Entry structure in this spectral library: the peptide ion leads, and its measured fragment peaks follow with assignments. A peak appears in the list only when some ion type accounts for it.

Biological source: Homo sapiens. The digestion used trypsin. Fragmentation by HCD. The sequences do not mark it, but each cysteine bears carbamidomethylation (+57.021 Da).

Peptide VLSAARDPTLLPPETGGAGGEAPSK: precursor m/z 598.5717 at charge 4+
101.072 <129> = int(GA-CO)
102.056 <123> = immonium E
129.066 <113> = int(GA)
129.103 <265> = y1-H2O
130.087 <149> = y1-NH3
147.113 <358> = y1
159.077 <137> = int(SA)
185.165 <825> = a2
187.072 <107> = int(GE)
195.114 <144> = int(PP)
201.124 <141> = int(LS)
213.160 <378> = b2
215.140 <127> = int(TL)
216.098 <132> = int(TGG)
227.102 <89> = int(PE)
234.146 <114> = y2
324.157 <518> = int(PPE)
331.199 <677> = y3
358.686 <86> = y8++
402.236 <311> = y4
407.192 <172> = y10-NH3++
425.203 <123> = int(PPET)
503.789 <159> = b10-H2O++
512.799 <124> = b10++
539.247 <127> = int(PPETGG)
588.301 <226> = y6
618.798 <364> = y14-H2O++
627.803 <711> = y14++
645.327 <999> = y7
716.362 <152> = y8
773.380 <212> = y9
830.403 <292> = y10
911.500 <94> = b9
931.447 <160> = y11
1024.581 <252> = b10
1109.673 <105> = a11
1137.667 <576> = b11
1157.551 <92> = y13
Estimated probability: 99%

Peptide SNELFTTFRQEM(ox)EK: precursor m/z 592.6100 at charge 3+
120.081 <410> = immonium F
129.103 <250> = y1-H2O
130.087 <154> = y1-NH3
147.113 <273> = y1
174.088 <125> = a2
184.072 <56> = b2-H2O
185.056 <386> = b2-NH3
202.083 <999> = b2
215.140 <171> = int(EL-CO)
221.129 <108> = int(FT-CO)
226.083 <59> = int(NE-H2O)
233.165 <71> = int(LF-CO)
243.134 <112> = int(EL)
244.094 <104> = int(NE)
249.123 <66> = int(FT)
258.145 <93> = y2-H2O
261.160 <74> = int(LF)
276.156 <110> = y2
314.099 <479> = b3-NH3
331.126 <453> = b3
359.193 <70> = y3-CH4SO
423.193 <66> = y3
427.183 <60> = b4-NH3
666.820 <120> = y10++
723.355 <53> = y11++
1084.519 <72> = y8
1121.568 <76> = y9-CH4SO
1185.568 <91> = y9
Estimated probability: 90%

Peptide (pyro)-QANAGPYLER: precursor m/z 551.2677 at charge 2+
136.075 <20> = immonium Y
155.081 <82> = a2
158.092 <52> = y1-NH3
175.118 <207> = y1
183.076 <158> = b2
186.087 <74> = int(AN)
233.127 <105> = int(PY-CO)
261.123 <42> = int(PY)
269.123 <47> = a3
279.107 <17> = b3-H2O
286.149 <18> = y2-H2O
287.133 <19> = y2-NH3
297.118 <999> = b3
304.160 <177> = y2
318.143 <34> = int(GPY)
339.183 <105> = y5++
340.159 <65> = a4
350.142 <32> = b4-H2O
368.155 <253> = b4
374.207 <27> = int(PYL)
400.219 <22> = y3-NH3
407.167 <25> = b5-H2O
408.150 <84> = b5-NH3
417.244 <207> = y3
425.175 <75> = b5
580.307 <113> = y4
660.337 <22> = y5-NH3
677.358 <633> = y5
716.376 <24> = y6-H2O
717.356 <50> = y6-NH3
734.380 <678> = y6
805.419 <77> = y7
Estimated probability: 99%

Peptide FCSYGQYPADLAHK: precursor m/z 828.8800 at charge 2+
110.072 <122> = immonium H
120.081 <580> = immonium F
129.103 <50> = y1-H2O
133.044 <82> = immonium C(cam)
136.077 <71> = immonium Y
186.087 <81> = int(GQ)
209.105 <66> = int(AH)
284.172 <297> = y2
308.107 <441> = b2
355.207 <83> = y3
377.130 <98> = b3-H2O
395.138 <105> = b3
468.296 <164> = y4
751.410 <999> = y7
914.478 <488> = y8
1099.562 <505> = y10
1349.656 <447> = y12
Estimated probability: 99%

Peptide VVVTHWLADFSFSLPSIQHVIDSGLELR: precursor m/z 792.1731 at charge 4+
120.081 <397> = immonium F
171.149 <91> = a2
175.118 <90> = y1
199.143 <68> = b2
201.123 <51> = int(VT)
207.112 <57> = int(FS-CO)
235.107 <83> = int(FS)
288.202 <127> = y2
521.952 <69> = y14+++
563.293 <78> = int(PSIQH)
569.815 <55> = y10++
619.328 <55> = b11-H2O++
662.359 <104> = int(PSIQHV)
674.382 <223> = y6
690.385 <59> = y12++
722.398 <62> = b6
782.424 <999> = y14++
789.411 <109> = y7
835.482 <91> = b7
838.965 <84> = y15++
882.481 <204> = y16++
902.497 <291> = y8
906.512 <82> = b8
956.013 <130> = y17++
999.538 <76> = y18++
1001.552 <124> = y9
1021.544 <195> = b9
1138.617 <189> = y10
1168.614 <61> = b10
1237.625 <109> = b11-H2O
1255.650 <76> = b11
1266.675 <62> = y11
1471.740 <65> = b13-H2O
1563.839 <65> = y14
Estimated probability: 99%

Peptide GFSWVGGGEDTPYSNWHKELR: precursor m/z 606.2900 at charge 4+
120.081 <345> = immonium F
136.076 <74> = immonium Y
159.092 <238> = immonium W
175.120 <103> = y1
177.103 <354> = a2
187.072 <101> = int(GE)
187.088 <77> = b2-H2O
205.098 <132> = b2
233.130 <140> = int(PY-CO)
244.093 <87> = int(GGE)
261.124 <56> = int(PY)
274.120 <278> = b3-H2O
288.204 <238> = y2
292.130 <83> = b3
301.115 <58> = int(GGGE)
417.247 <95> = y3
443.896 <269> = y10+++
460.203 <88> = b4-H2O
535.284 <213> = y8++
545.343 <148> = y4
616.815 <268> = y9++
656.832 <102> = y10-NH3++
665.341 <999> = y10++
682.403 <198> = y5
715.866 <183> = y11++
764.373 <96> = y12-H2O++
773.380 <123> = y12++
868.485 <71> = y6
914.429 <94> = y16-H2O++
923.433 <210> = y16++
972.968 <71> = y17++
982.524 <70> = y7
1069.557 <167> = y8
1329.677 <76> = y10
Estimated probability: 99%